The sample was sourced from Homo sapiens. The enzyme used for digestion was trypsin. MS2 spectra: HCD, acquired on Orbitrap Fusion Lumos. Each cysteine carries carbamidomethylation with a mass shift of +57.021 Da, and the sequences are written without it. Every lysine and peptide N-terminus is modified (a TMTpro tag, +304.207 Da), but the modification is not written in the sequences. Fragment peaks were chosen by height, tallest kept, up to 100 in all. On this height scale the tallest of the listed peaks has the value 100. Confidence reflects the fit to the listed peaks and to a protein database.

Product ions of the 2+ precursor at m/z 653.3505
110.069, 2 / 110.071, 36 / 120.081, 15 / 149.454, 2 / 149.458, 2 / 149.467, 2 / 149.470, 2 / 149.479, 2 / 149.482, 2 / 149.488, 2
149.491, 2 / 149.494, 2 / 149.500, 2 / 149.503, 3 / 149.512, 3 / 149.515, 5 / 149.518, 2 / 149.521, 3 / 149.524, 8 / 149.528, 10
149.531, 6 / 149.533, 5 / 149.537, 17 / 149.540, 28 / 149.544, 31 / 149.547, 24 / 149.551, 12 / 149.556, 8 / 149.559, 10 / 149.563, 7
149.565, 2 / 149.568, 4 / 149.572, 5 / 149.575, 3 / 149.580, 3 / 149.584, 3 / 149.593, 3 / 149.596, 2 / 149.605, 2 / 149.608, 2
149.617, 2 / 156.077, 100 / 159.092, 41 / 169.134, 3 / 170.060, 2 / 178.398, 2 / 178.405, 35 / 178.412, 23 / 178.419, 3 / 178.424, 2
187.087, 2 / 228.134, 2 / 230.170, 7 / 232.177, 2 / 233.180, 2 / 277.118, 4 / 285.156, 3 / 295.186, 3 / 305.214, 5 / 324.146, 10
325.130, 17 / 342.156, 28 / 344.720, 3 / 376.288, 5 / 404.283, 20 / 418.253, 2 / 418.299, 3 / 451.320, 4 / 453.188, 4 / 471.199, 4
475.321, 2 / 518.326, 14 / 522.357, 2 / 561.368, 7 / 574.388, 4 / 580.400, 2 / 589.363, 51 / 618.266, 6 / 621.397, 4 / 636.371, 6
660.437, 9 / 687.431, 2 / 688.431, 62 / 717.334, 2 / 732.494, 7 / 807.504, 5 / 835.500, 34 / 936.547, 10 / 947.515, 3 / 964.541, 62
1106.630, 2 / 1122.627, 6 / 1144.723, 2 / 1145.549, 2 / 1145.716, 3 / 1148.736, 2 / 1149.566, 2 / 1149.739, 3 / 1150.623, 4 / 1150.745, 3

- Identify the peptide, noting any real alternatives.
  VNAVFEWH
Conf.: 99%
Also possible: none found

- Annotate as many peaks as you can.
  110.071 = imm(H); 120.081 = imm(F); 156.077 = y1; 159.092 = imm(W); 277.118 = FE internal; 285.156 = NAV internal; 305.214 = cleaved tag; 324.146 = y2-H2O; 342.156 = y2; 376.288 = a1; 404.283 = b1; 453.188 = y3-H2O; 471.199 = y3; 518.326 = b2; 561.368 = a3; 589.363 = b3; 618.266 = y4; 660.437 = a4; 688.431 = b4; 717.334 = y5; 807.504 = a5; 835.500 = b5; 936.547 = a6; 947.515 = b6-NH3; 964.541 = b6; 1122.627 = a7; 1150.623 = b7

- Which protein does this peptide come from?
  Peroxisomal multifunctional enzyme type 2 (HSD17B4, P51659), residues 646 to 653.

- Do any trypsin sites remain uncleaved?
  Missed cleavages: none.